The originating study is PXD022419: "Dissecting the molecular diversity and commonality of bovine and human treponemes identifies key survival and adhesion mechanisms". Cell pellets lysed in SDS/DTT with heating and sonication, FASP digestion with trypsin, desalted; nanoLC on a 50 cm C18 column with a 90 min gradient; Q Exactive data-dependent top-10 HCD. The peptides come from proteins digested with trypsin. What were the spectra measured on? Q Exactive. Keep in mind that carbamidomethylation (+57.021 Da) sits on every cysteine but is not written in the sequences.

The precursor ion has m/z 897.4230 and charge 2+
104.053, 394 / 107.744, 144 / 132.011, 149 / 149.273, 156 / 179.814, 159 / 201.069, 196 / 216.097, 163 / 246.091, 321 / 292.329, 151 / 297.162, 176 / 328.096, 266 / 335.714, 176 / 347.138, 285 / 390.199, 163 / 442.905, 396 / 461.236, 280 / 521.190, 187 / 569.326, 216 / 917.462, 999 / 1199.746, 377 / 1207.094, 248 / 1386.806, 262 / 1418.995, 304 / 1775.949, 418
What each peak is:
* 104.053 = Imm-M
* 246.091 = b2
* 347.138 = b3
* 390.199 = y3
* 461.236 = y4
* 917.462 = y8
Leading candidate: MNTSTDNISLQQANEK
Probability: 90%
Modified residues: none
Chemical formula: C71H120N22O30S
Monoisotopic mass: 1792.8261 Da
Error: +3.0 ppm
Explained intensity: 37%
Cleavages seen: 5 of 15
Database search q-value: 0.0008
Residues whose order the peaks leave open: M1-N2, S4-I8, S9-Q12, N14-K16